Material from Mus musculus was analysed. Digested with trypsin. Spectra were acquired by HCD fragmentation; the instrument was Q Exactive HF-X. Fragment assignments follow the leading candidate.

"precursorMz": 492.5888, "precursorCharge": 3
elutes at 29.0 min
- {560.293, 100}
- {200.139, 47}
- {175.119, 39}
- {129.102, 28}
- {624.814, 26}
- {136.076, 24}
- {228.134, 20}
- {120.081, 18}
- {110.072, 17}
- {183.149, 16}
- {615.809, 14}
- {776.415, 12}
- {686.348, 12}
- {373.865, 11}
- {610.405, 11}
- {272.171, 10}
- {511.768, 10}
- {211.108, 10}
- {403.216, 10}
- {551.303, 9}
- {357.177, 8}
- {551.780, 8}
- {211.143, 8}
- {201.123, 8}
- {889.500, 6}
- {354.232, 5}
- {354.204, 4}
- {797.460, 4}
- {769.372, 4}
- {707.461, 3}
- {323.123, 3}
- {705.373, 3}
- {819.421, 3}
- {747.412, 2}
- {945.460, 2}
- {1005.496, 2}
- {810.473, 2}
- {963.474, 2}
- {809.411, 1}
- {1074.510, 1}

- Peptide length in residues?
  12 residues.

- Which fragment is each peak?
  - 175.119: y1+ +R
- 551.303: y5+
- 354.204: y6++ +R
- 511.768: y8++ +WE
- 560.293: y9++ +P
- 373.865: y9+++
- 624.814: y10++ +E
- 228.134: b2+ +NL
- 357.177: b3+ +E
- 615.809: b10++
- 819.421: y7-NH3+
- 551.780: y9-NH3++
- 211.108: b2-NH3+
- 200.139: a2+
- 110.072: immonium H

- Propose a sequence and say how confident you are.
  NLEPWERPHAAR
Confidence: 99%